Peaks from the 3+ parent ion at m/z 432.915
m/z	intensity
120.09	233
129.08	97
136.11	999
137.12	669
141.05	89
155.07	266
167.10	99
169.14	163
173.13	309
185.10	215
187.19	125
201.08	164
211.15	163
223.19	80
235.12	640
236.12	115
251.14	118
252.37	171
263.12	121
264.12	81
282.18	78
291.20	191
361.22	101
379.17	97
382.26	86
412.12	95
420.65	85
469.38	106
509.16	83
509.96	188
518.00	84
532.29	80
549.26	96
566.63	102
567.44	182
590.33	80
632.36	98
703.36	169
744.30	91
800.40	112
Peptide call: YVPPHLSPDK(+8)K(+8)
Probability: 99%
Mods: a heavy SILAC label on K10 and a heavy SILAC label on K11
Elemental formula: C48[13C]12H93N11[15N]4O16
Organism: Homo sapiens
Observed mass: 1295.723 Da
Stretches of unproven order: P8-D9
Peak labels: 155.07 [y1], 291.20 [y2], 252.37 [y4²⁺], 590.33 [y5], 703.36 [y6], 420.65 [y7²⁺], 469.38 [y8²⁺], 518.00 [y9²⁺], 567.44 [y10²⁺], 263.12 [b2], 235.12 [a2], 136.11 [imm(Y)]

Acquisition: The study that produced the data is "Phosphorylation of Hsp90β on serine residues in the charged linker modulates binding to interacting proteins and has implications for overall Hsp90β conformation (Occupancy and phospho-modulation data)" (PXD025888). The sample originates from Homo sapiens. The mass spectrometer used for acquisition was Orbitrap Fusion. Low-resolution MS/MS; allow 0.5 m/z on fragment masses.